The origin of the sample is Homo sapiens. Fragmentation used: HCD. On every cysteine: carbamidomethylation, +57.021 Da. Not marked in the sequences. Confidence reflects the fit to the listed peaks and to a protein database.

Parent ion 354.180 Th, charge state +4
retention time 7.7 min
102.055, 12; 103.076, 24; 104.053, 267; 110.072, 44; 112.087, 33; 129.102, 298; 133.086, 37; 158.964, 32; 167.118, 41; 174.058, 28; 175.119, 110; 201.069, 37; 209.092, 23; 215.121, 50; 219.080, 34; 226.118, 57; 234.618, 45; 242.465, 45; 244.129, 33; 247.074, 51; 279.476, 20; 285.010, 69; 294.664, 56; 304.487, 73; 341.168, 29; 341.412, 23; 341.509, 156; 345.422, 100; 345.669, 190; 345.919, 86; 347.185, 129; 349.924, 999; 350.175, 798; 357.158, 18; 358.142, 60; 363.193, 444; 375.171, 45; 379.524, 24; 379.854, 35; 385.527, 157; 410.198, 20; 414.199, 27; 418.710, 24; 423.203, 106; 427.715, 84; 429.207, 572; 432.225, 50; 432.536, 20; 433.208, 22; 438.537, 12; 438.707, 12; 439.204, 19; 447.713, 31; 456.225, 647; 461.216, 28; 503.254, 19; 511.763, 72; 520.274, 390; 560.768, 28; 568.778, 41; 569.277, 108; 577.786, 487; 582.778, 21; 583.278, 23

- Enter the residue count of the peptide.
  It contains 11 residues.

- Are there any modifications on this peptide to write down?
  No.

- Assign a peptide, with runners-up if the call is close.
  KMDKGEHRQER
P(correct): 0.99

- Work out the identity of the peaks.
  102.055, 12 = immonium E; 103.076, 24 = ?; 104.053, 267 = immonium M; 110.072, 44 = immonium H; 112.087, 33 = immonium R-17; 129.102, 298 = ?; 133.086, 37 = ?; 158.964, 32 = ?; 167.118, 41 = ?; 174.058, 28 = ?; 175.119, 110 = y1; 201.069, 37 = ?; 209.092, 23 = ?; 215.121, 50 = ?; 219.080, 34 = int(MD-28); 226.118, 57 = ?; 234.618, 45 = ?; 242.465, 45 = y5(3+); 244.129, 33 = int(DK); 247.074, 51 = int(MD); 279.476, 20 = ?; 285.010, 69 = ?; 294.664, 56 = y4(2+); 304.487, 73 = y7(3+); 341.168, 29 = ?; 341.412, 23 = ?; 341.509, 156 = ?; 345.422, 100 = ?; 345.669, 190 = ?; 345.919, 86 = ?; 347.185, 129 = y8(3+); 349.924, 999 = parent-17(4+); 350.175, 798 = parent-17(4+) 13C; 357.158, 18 = b3-18; 358.142, 60 = b3-17; 363.193, 444 = y5(2+); 375.171, 45 = b3; 379.524, 24 = ?; 379.854, 35 = ?; 385.527, 157 = y9(3+); 410.198, 20 = ?; 414.199, 27 = ?; 418.710, 24 = y6-18(2+); 423.203, 106 = ?; 427.715, 84 = y6(2+); 429.207, 572 = y10(3+); 432.225, 50 = ?; 432.536, 20 = ?; 433.208, 22 = ?; 438.537, 12 = ?; 438.707, 12 = ?; 439.204, 19 = ?; 447.713, 31 = y7-17(2+); 456.225, 647 = y7(2+); 461.216, 28 = ?; 503.254, 19 = ?; 511.763, 72 = y8-17(2+); 520.274, 390 = y8(2+); 560.768, 28 = ?; 568.778, 41 = y9-18(2+); 569.277, 108 = y9-17(2+); 577.786, 487 = y9(2+); 582.778, 21 = ?; 583.278, 23 = ?